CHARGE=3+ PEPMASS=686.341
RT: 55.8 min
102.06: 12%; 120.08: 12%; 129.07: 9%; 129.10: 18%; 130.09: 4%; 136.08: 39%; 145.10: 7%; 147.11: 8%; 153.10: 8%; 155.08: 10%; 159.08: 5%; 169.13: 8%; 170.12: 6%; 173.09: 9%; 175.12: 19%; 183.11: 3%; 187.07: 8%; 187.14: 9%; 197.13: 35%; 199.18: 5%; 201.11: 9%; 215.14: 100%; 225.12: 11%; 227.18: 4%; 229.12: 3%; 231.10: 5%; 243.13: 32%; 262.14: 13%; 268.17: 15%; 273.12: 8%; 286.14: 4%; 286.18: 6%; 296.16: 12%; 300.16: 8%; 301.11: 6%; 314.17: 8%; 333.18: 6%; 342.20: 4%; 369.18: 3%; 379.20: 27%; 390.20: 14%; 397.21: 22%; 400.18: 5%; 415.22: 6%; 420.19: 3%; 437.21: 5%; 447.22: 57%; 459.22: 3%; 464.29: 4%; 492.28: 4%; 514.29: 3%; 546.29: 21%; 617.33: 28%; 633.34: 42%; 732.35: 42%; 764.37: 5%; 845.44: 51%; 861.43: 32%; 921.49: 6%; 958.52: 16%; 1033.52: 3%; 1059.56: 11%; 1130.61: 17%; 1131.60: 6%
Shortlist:
* IKGEEFVTEYPMPVFDR (prob. 90%)
Modified residues: none
Share of listed intensity explained: 20%
Bond coverage: 6 of 16
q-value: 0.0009
Order taken from the database: I1-E9, P13-V14, F15-D16
Identified fragments:
E immonium 102.06
F immonium 120.08
Y immonium 136.08
y1 175.12
y2-17 273.12
y3-17 420.19
y3 437.21
y5 633.34
y6 764.37
y7 861.43
b9 1033.52
Likely also present: EIATLLDAVGGADK [z=2] - y1 147.11, b2 243.13, y2 262.14, b3 314.17, y3 333.18, y4 390.20, b4 415.22, y5 447.22, y6 546.29, y7 617.33, y8 732.35, y9 845.44, y10 958.52, y11 1059.56

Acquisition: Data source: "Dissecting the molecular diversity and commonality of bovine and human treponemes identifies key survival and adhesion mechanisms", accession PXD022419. Sample details: organism: Treponema pedis; material: cell pellet. The proteins were cleaved with trypsin. Note that the instrument was Q Exactive.